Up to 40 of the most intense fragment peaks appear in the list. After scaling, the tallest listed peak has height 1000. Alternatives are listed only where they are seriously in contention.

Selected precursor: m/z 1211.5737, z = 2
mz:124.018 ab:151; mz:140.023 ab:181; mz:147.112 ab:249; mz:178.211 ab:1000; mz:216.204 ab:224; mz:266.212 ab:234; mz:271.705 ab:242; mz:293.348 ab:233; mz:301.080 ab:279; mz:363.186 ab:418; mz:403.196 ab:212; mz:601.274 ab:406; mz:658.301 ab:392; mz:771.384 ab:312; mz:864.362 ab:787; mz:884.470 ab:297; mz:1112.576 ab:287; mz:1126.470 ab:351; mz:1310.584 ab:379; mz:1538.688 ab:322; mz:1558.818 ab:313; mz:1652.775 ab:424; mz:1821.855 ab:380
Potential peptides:
* NTTFHGILLDALFDAGEEDSEK (fairly high, 90%)
Mods: none | Calculated mass: 2421.1336 Da | Backbone bonds with an ion: 9 of 21 | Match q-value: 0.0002 | Protein: Fatty acid synthase (LOC113498344, A0A7E5W0P0)
Fragment ions:
y1	147.11
y3	363.19
y8	864.36
y10	1126.47
y12	1310.58
y14	1538.69
y17	1821.86
b5	601.27
b6	658.30
b7	771.38
b8	884.47
b10	1112.58
b14	1558.82

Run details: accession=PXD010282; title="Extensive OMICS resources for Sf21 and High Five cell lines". The study's record names Spodoptera frugiperda and Trichoplusia ni. Recorded for this sample: strain: High Five; material: cells; extract: tryptic peptides, high pH reversed-phase prefractionated; method: MaxQuant Andromeda peak list, HCD FTMS. Proteins were cut into peptides with trypsin. Charge deconvolution was applied to those fragments whose charge was readable.